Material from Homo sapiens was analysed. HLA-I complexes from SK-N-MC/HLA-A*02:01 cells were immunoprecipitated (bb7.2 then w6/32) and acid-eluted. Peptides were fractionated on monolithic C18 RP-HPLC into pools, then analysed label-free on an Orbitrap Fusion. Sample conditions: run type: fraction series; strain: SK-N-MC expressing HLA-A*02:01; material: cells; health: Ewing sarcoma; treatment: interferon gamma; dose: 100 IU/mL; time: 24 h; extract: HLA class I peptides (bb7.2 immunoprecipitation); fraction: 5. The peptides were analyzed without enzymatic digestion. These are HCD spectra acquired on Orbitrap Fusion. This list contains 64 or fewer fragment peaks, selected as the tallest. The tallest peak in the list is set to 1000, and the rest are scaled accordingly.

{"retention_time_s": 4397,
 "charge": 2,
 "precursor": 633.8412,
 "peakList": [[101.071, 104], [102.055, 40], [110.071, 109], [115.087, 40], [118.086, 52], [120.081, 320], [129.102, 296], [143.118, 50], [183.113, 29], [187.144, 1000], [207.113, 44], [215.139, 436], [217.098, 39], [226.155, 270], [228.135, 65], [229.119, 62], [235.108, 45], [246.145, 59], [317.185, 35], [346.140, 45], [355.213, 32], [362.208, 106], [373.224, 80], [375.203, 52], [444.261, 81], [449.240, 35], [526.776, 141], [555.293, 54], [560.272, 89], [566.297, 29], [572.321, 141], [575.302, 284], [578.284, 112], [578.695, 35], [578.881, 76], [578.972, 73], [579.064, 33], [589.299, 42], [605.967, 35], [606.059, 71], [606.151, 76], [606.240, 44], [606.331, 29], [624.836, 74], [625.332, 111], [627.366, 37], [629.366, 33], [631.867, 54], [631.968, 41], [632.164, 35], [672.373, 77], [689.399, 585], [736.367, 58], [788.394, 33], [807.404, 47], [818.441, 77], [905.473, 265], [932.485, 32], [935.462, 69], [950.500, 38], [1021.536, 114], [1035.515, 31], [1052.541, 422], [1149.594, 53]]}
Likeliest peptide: TLFSEPKFAQV (very high)
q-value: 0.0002
Protein: Uncharacterized protein C1orf198 (C1orf198, Q9H425)
Residues the ladder does not order: T1-L2, P6-F8
Labelled peaks: 101.071 [imm. Q]; 102.055 [imm. E]; 118.086 [y1]; 120.081 [imm. F]; 187.144 [a2]; 207.113 [int FS-28]; 215.139 [b2]; 217.098 [int FS-18]; 226.155 [int PK]; 228.135 [y2-18]; 229.119 [y2-17]; 235.108 [int FS]; 246.145 [y2]; 317.185 [y3]; 362.208 [b3]; 373.224 [int PKF]; 444.261 [int PKFA]; 449.240 [b4]; 526.776 [y9^2]; 560.272 [b5-18]; 566.297 [b10-18^2]; 572.321 [int PKFAQ]; 575.302 [b10^2]; 578.284 [b5]; 624.836 [precursor-18^2]; 625.332 [precursor-17^2]; 672.373 [y6-17]; 689.399 [y6]; 818.441 [y7]; 905.473 [y8]; 932.485 [b8-18]; 950.500 [b8]; 1021.536 [b9]; 1035.515 [y9-17]; 1052.541 [y9]; 1149.594 [b10]